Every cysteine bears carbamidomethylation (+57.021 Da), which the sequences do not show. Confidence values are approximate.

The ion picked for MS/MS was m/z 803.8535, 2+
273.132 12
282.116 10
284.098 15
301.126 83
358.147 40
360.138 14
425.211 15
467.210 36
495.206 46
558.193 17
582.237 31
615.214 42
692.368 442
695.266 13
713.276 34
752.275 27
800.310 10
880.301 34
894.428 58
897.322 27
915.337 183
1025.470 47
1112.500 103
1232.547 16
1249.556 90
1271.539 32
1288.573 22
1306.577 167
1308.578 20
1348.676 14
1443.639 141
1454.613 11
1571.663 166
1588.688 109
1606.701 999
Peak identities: y3 (425.21), y6 (692.37), y8 (894.43), y9 (1025.47), y10 (1112.50), y11 (1249.56), y12 (1306.58), y13 (1443.64), b2 (301.13), b3 (358.15), b4 (495.21), b5 (582.24), b6 (713.28), b7 (800.31), b8 (915.34), y11-NH3 (1232.55), y12-H2O (1288.57), b6-H2O (695.27), b8-H2O (897.32), a2 (273.13), a4 (467.21), precursor (1606.70), int GHS (282.12)
Best match: YHGHSMSDPGISYR (almost certain)
Molecular formula: C69H99N21O22S | Error: -4.3 ppm | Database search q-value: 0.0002 | Species: Mus musculus | Observed mass: 1605.692 Da | Order not shown by the fragments: P9-I11, S12-R14

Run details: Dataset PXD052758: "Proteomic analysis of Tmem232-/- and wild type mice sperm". Sample from Mus musculus. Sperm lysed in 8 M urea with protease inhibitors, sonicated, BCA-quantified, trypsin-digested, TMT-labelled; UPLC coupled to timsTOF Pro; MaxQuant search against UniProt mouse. Digestion enzyme: trypsin. The mass spectrometer used for acquisition was timsTOF Pro. Processing: isotope clusters collapsed and converted to charge 1; other peaks left as measured.